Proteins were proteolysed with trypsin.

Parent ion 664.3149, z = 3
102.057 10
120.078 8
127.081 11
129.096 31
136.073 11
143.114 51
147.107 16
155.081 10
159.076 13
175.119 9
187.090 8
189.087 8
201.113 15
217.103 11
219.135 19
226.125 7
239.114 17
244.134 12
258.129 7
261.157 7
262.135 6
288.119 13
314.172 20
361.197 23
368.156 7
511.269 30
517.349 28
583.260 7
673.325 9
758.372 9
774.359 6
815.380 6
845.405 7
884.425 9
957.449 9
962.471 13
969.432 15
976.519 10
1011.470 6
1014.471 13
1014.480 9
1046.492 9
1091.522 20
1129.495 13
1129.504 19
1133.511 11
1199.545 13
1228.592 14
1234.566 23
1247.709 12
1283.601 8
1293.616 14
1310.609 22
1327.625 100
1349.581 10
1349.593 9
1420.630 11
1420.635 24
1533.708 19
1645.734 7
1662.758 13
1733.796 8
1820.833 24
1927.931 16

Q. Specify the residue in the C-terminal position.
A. K = lysine.

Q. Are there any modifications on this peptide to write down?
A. No.

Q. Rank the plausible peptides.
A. AVSAEIADTSSNSDENRPK
Conf.: firm, 99%

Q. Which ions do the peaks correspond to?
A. y6 = 758.372, y7 = 845.405, y9 = 1046.492, y10 = 1133.511, y11 = 1234.566, y12 = 1349.593, y13 = 1420.630, y14 = 1533.708, y15 = 1662.758, y16 = 1733.796, y17 = 1820.833, y15-NH3 = 1645.734, b11-H2O = 1014.471, b12-NH3 = 1129.504

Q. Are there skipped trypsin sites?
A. No site was missed.

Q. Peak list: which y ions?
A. y6, y7, y9, y10, y11, y12, y13, y14, y15, y16 and y17.

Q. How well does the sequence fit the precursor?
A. The calculated m/z is 664.3153, so the error is -0.5 ppm.